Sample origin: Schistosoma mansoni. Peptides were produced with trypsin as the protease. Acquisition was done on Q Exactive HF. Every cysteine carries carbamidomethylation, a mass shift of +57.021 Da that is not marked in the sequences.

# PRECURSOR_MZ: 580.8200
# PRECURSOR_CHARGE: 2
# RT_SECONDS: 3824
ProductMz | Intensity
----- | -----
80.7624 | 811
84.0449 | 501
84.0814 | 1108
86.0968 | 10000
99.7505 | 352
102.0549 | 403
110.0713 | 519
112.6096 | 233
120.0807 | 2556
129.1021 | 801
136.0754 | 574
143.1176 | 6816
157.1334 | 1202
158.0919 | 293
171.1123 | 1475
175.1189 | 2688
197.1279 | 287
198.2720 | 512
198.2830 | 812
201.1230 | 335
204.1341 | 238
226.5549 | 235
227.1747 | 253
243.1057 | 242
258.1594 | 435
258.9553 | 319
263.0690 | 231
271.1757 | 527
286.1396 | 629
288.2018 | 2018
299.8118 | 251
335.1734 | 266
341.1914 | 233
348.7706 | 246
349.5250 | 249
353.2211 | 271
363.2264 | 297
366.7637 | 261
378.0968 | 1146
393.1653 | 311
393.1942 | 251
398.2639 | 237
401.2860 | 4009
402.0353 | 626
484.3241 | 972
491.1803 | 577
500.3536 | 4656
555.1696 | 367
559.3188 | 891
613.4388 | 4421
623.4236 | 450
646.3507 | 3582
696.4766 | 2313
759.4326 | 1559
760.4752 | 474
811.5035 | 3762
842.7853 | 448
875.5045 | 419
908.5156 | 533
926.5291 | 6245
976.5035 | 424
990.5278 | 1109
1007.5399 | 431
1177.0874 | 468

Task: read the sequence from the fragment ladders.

Precursor m/z 580.8200 at 2+ works out to 1159.625 Da neutral mass.

y ladder as read from the C-terminus, with water plus a proton (19.018) as the base:
y1 175.1189: +156.1011 = R
y2 288.2018: +113.0829 = L/I
y3 401.2860: +113.0842 = L/I
y4 500.3536: +99.0676 = V
y5 613.4388: +113.0852 = L/I
y6 760.4752: +147.0364 = M(+15.99)
y7 875.5045: +115.0293 = D
y8 990.5278: +115.0233 = D
Delta mass, final y ion to intact peptide (MH+): 170.10 = possibly A + V, or G + L/I

Take a proton (1.007) as the start and read the b series from the N-terminus:
b2 171.1123: +170.1050 = possibly A + V, or G + L/I
b3 286.1396: +115.0273 = D

These steps get as far as <gap 170.1050>DDM[Oxidation]LVLLR, leaving the gaps open. Read L as L or I.

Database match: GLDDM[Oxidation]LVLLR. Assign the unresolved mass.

- GL: calculated 170.106, observed 170.1050
Its calculated mass is 1159.627 Da, and the precursor gives 1159.625.

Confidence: 0.99
Fragment annotation: imm L/I at 86.0968, a2 at 143.1176, y8-CH4SO at 926.5291, y4 at 500.3536, y5 at 613.4388, y3 at 401.2860, y7-CH4SO at 811.5035, y1 at 175.1189, y6-CH4SO at 696.4766, y2 at 288.2018, b2 at 171.1123, internal-DDM[Oxidation] at 378.0968, y8 at 990.5278, b3 at 286.1396, internal-LDDM[Oxidation] at 491.1803, y2-NH3 at 271.1757, y6 at 760.4752, y7 at 875.5045, y1-NH3 at 158.0919, internal-LL at 227.1747, internal-DM[Oxidation] at 263.0690